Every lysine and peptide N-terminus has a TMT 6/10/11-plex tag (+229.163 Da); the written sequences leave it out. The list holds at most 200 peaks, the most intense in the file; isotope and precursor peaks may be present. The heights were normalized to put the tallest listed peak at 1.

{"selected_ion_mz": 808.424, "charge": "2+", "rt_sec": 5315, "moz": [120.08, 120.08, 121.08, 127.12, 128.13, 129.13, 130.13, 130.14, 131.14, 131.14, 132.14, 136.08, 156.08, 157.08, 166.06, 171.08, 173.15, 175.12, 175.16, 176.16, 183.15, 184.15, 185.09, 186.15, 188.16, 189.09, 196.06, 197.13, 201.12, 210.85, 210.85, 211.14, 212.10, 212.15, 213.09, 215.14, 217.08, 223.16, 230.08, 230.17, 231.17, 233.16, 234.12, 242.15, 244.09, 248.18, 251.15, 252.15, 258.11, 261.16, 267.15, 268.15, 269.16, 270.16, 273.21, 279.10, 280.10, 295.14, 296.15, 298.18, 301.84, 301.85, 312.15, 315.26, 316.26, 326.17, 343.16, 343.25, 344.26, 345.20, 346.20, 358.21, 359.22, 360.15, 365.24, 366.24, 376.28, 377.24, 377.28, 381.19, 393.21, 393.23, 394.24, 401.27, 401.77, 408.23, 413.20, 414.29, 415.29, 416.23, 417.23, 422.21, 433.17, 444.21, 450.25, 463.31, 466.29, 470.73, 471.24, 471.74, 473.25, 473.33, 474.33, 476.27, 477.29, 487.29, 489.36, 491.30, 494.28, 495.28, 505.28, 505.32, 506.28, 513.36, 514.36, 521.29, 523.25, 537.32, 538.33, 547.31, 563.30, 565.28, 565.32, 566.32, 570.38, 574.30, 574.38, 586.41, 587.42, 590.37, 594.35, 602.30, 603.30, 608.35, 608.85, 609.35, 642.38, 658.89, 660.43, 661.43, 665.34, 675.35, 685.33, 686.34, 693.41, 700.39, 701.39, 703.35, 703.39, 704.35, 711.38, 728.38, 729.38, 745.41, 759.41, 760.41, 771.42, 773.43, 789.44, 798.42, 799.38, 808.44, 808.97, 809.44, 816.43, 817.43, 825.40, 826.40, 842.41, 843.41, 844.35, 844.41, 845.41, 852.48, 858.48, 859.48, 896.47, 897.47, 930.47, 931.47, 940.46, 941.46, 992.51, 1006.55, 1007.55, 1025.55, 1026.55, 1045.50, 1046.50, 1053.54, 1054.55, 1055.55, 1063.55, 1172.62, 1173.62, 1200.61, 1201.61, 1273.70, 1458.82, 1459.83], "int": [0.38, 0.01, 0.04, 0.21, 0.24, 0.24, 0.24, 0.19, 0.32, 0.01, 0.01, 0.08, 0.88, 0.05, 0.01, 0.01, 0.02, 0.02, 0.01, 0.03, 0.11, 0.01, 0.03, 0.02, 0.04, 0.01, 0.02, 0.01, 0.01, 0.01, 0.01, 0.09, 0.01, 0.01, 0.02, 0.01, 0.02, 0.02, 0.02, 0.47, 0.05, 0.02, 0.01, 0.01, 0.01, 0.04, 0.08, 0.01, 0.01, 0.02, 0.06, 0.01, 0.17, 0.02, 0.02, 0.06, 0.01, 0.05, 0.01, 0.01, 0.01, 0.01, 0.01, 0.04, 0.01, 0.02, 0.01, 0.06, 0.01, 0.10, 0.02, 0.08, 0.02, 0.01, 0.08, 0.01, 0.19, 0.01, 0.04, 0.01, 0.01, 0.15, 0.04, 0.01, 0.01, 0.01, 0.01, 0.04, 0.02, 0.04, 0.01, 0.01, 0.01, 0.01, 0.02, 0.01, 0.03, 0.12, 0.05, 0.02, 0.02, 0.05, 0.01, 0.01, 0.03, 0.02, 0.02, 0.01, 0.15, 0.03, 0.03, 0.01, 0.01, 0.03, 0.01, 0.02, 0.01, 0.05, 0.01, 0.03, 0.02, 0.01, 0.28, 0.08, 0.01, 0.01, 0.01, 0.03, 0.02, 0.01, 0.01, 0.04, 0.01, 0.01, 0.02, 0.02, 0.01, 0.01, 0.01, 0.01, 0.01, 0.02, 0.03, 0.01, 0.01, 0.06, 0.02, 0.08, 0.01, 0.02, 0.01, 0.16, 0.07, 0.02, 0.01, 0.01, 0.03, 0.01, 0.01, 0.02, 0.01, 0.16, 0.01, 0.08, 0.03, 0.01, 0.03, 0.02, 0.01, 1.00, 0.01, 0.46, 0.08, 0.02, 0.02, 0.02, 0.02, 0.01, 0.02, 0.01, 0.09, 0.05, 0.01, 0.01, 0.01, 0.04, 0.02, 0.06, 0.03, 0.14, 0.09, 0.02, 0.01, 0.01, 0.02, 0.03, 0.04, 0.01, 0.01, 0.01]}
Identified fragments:
156.08: y1
269.16: y2
416.23: y3
563.30: y4
773.43: y6
393.23: b1
494.28: b2
565.32: b3
728.38: b4
843.41: b5
940.46: b6
1053.54: b7
1200.61: b8
251.15: y2-H2O
476.27: b2-H2O
547.31: b3-H2O
825.40: b5-H2O
365.24: a1
466.29: a2
537.32: a3
700.39: a4
1025.55: a7
1172.62: a8
183.15: internal PI-CO
185.09: internal DP-CO
211.14: internal PI
213.09: internal DP
233.16: internal IF-CO
261.16: internal IF
267.15: internal FF-CO
279.10: internal YD
295.14: internal FF
326.17: internal DPI
358.21: internal PIF
408.23: internal IFF
505.28: internal PIFF
120.08: imm F
136.08: imm Y
230.17: cleaved tag
127.12: reporter
128.13: reporter
129.13: reporter
130.13: reporter
130.14: reporter
131.14: reporter
131.14: reporter
121.08: imm F iso1
132.14: reporter iso1
157.08: y1 iso1
184.15: internal PI-CO iso1
212.15: internal PI iso1
231.17: cleaved tag iso1
252.15: y2-H2O iso1
268.15: internal FF-CO iso1
270.16: y2 iso1
280.10: internal YD iso1
296.15: internal FF iso1
359.22: internal PIF iso1
366.24: a1 iso1
394.24: b1 iso1
417.23: y3 iso1
495.28: b2 iso1
506.28: internal PIFF iso1
538.33: a3 iso1
566.32: b3 iso1
701.39: a4 iso1
729.38: b4 iso1
826.40: b5-H2O iso1
844.41: b5 iso1
845.41: b5 iso2
941.46: b6 iso1
1026.55: a7 iso1
1054.55: b7 iso1
1055.55: b7 iso2
1173.62: a8 iso1
1201.61: b8 iso1
Leading candidate: YTAYDPIFFLH
ID confidence: confident, 99%
Modifications: only the fixed ones
Elemental formula: C78[13C]4H111N14[15N]O19
Calculated monoisotopic mass: 1614.8285 Da
Explained intensity: 74%
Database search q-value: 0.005
From protein: Hemocyanin type 1 (A0A7R6RYX0)
Measured neutral mass: 1614.833 Da

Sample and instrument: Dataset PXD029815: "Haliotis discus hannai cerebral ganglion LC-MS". Sample: Haliotis discus hannai. The digestion used trypsin. Fragment spectra were generated by HCD and measured on LTQ FT.